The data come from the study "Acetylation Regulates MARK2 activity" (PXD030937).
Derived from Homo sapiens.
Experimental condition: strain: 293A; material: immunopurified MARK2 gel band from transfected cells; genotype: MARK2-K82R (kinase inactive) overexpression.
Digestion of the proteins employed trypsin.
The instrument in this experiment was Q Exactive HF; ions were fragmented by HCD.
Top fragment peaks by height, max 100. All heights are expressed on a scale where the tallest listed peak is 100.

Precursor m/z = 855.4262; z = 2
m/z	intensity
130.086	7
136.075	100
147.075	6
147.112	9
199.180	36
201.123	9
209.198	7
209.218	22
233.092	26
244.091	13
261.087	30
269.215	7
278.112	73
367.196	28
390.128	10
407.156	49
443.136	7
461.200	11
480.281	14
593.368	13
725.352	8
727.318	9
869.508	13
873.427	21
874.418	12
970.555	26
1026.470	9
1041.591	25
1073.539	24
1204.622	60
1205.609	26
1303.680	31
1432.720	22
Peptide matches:
* YNEVM(diox)ATYLLLGYK (confidence 90%)
Mods: dioxidation on M5 | Formula: C79H120N16O24S | Calculated monoisotopic mass: 1708.8382 Da | Error: -0.2 ppm | Explained intensity: 69% | Protein: Serine/threonine-protein kinase MARK2 (MARK2, Q7KZI7) | Position in protein: 351-364 | Neutral mass: 1708.838 Da
Peak assignments: immonium Y at 136.075, b2 at 278.112, y10 at 1204.622, b3 at 407.156, y11 at 1303.680, b2-NH3 at 261.087, y3 at 367.196, y8 at 970.555, y9 at 1041.591, y12 at 1432.720, y4 at 480.281, internal-NE at 244.091, y7 at 869.508, y5 at 593.368, b3-NH3 at 390.128, y1 at 147.112, y1-NH3 at 130.086